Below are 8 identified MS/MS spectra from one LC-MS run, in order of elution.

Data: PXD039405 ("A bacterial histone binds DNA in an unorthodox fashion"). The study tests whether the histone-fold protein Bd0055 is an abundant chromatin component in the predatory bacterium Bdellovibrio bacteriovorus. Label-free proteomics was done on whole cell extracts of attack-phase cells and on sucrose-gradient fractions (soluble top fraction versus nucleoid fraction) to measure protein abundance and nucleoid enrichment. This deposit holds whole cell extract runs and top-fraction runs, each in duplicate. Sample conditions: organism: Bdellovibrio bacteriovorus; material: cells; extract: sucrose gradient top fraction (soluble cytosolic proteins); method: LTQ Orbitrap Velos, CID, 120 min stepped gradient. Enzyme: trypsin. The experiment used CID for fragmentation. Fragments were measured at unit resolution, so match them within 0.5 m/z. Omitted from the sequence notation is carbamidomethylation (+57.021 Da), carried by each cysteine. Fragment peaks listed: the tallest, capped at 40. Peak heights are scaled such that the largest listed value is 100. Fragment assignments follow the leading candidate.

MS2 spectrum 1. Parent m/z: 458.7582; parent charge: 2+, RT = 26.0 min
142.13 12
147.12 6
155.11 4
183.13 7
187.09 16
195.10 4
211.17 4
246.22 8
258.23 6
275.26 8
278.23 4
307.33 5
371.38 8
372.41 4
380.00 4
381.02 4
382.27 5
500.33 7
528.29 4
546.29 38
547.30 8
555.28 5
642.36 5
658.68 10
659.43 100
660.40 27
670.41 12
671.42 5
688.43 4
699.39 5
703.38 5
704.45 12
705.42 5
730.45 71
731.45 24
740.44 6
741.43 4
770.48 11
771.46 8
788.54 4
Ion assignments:
y1	147.12
b2	187.09
b3	258.23
y5-H2O	528.29
y5	546.29
y5+i	547.30
y6-NH3	642.36
y6	659.43
y6+i	660.40
b7	699.39
y7	730.45
y7+i	731.45
b8 or y8-NH3	770.48
Leading candidate: EGALKEAAK
Est. probability: 0.98
Also possible: none
Protein: Disulfide interchange protein (Bd0789, Q6MPQ8); Measured neutral mass: 915.502 Da; Residues the ladder does not order: E1-G2, K5-A7

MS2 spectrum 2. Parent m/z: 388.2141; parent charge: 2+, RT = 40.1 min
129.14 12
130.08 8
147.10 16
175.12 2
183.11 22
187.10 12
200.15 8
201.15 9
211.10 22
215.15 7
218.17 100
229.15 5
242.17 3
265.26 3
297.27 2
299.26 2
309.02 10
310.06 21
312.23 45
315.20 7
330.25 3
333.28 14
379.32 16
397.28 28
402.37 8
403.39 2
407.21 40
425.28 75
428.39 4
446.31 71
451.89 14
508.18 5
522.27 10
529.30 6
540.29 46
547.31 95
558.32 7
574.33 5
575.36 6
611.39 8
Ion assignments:
y1-H2O	129.14
y1	147.10
y2-H2O	200.15
a2 or y2-NH3	201.15
b2-H2O	211.10
y2	218.17
b2	229.15
b3-H2O	312.23
y3-H2O	315.20
b3	330.25
y3	333.28
p-H2O(2+)	379.32
b4-H2O	425.28
y4-H2O	428.39
y4	446.31
y5-H2O	529.30
b5-H2O	540.29
y5	547.31
b5	558.32
b6-H2O	611.39
Leading candidate: EVTLDAK
Est. probability: 0.99
Also possible: none
Protein: Polyisoprenoid-binding protein (B9G79_13575, A0A1Z3NAR4); Measured neutral mass: 774.414 Da; Residues the ladder does not order: E1-V2

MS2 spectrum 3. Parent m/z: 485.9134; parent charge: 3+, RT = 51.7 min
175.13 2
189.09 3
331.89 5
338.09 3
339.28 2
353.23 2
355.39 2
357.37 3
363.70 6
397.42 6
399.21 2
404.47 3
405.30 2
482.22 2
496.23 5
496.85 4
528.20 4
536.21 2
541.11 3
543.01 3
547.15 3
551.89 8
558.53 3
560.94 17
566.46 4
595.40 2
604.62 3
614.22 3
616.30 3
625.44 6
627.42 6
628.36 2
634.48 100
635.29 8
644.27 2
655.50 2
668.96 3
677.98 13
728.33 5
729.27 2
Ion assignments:
b2	189.09
y3	399.21
y8(2+)	496.23
y4	536.21
y9-H2O(2+)	551.89
y9(2+)	560.94
y10(2+)	634.48
b11(2+)	655.50
y11(2+)	677.98
Leading candidate: TSFETLQIHHDK
Est. probability: 0.99
Also possible: none
Protein: histidine kinase (B9G79_09800, A0A1Z3NDC8); Measured neutral mass: 1454.718 Da; Residues the ladder does not order: T5-I8, H10-D11

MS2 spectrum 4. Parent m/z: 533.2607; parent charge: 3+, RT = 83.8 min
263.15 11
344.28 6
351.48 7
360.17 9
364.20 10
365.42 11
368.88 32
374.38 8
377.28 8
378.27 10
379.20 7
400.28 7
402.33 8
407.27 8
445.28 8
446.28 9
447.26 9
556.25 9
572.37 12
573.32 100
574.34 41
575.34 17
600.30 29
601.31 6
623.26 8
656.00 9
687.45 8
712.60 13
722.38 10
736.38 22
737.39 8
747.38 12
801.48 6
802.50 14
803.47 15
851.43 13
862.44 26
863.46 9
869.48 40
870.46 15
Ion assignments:
b7-H2O(2+)	365.42
y6(2+)	368.88
b7(2+)	374.38
b4	400.28
y3	402.33
y5-NH3	556.25
a6	572.37
y5	573.32
y5+i	574.34
b6	600.30
b6+i	601.31
b12(2+)	656.00
b13(2+)	712.60
y6	736.38
y6+i	737.39
b7	747.38
y7	851.43
b8	862.44
b8+i	863.46
Leading candidate: DRGAVTFDYGNNLR
Est. probability: 0.99
Also possible: none
Protein: Urocanate hydratase (hutU, Q6MJM2); Measured neutral mass: 1596.760 Da; Residues the ladder does not order: D1-A4, V5-T6, G10-N11

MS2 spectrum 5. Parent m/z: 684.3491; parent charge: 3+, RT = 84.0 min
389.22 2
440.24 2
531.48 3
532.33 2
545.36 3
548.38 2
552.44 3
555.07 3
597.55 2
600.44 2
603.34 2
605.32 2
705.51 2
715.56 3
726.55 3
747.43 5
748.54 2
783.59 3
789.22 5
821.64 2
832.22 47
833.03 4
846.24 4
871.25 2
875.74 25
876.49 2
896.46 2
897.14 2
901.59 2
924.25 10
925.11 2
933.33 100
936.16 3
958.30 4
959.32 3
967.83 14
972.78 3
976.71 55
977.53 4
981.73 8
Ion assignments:
y5	548.38
y13(2+)	726.55
y14(2+)	783.59
y15(2+)	832.22
y16(2+)	875.74
y17-H2O(2+)	924.25
y17(2+)	933.33
y18-H2O(2+) or y18-NH3(2+)	967.83
y18(2+)	976.71
Leading candidate: VSDSPNYLLANETVSADKK
Est. probability: 0.99
Also possible: none
Protein: Right handed beta helix domain-containing protein (Bd1141, Q6MNU3); Measured neutral mass: 2050.025 Da; Residues the ladder does not order: Y7-V14, S15-K19

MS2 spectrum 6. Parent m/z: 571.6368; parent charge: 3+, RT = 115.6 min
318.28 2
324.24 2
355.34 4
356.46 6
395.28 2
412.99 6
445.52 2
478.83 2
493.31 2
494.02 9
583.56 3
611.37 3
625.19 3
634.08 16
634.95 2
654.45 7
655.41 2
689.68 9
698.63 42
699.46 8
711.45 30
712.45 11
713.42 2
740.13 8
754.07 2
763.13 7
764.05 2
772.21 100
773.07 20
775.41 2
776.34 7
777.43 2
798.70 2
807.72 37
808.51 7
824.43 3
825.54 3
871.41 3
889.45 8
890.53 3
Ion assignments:
b3	318.28
y3	355.34
y8(2+)	412.99
y11(2+)	583.56
y12(2+)	634.08
y6	654.45
y6+i	655.41
y13-H2O(2+)	689.68
y13(2+)	698.63
y7	711.45
y7+i	712.45
y14(2+)	772.21
b7	776.34
b7+i	777.43
y15(2+)	807.72
y8	824.43
b8	889.45
b8+i	890.53
Leading candidate: VAM(+15.99)ETLDLLGLADHAK
Est. probability: 0.99
Also possible: none
Protein: ABC transporter ATP-binding protein (B9G79_03540, A0A1Z3N5F4); Measured neutral mass: 1711.889 Da; Residues the ladder does not order: L6-D7, L11-D13, H14-K16

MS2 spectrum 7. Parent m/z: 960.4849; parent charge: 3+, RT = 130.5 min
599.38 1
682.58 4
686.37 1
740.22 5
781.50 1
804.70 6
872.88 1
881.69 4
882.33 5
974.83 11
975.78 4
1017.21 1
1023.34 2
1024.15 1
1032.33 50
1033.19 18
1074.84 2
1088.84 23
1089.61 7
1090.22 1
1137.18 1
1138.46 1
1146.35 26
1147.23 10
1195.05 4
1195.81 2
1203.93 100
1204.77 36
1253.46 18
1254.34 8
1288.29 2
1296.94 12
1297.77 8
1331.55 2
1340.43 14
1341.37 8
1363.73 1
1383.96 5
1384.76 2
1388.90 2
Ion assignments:
y13(2+)	740.22
y14(2+)	804.70
y17(2+)	974.83
y18(2+)	1032.33
y19(2+)	1088.84
y20(2+)	1146.35
y21(2+)	1203.93
y22(2+)	1253.46
y23(2+)	1296.94
y24(2+)	1340.43
y25(2+)	1383.96
Leading candidate: LSSSVDDIDLNLEDFTNRVNSELVGK
Est. probability: 0.90
Also possible: none
Protein: Methionine--tRNA ligase (metG, Q6MMA3); Measured neutral mass: 2878.433 Da; Residues the ladder does not order: L10-L12, D14-K26

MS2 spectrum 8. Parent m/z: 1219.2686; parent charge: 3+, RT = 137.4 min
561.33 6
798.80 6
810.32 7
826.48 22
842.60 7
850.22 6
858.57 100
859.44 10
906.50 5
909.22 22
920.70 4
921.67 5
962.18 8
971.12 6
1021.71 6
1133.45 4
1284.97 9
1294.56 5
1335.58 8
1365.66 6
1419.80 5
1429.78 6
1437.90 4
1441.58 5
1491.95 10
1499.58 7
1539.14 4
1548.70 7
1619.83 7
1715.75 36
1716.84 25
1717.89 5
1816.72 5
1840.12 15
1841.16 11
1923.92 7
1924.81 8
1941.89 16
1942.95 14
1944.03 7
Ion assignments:
y5	561.33
y16(2+)	858.57
y8	906.50
y17(2+)	909.22
b18(2+)	920.70
b19-H2O(2+)	962.18
b19(2+)	971.12
y12	1335.58
b14	1365.66
b30-H2O(2+)	1539.14
b30(2+)	1548.70
y16	1715.75
y16+i	1716.84
y17	1816.72
b18	1840.12
b18+i	1841.16
Leading candidate: DHGALVTASTDLLAM(+15.99)TLLTPPGEWGADM(+15.99)VVGNSQR
Est. probability: 0.90
Also possible: none
Protein: Glycine dehydrogenase (decarboxylating) (gcvP, Q6MPZ6); Measured neutral mass: 3654.784 Da; Residues the ladder does not order: D1-A14, M15-L18, P20-E23, W24-D27, M28-V30, G31-R35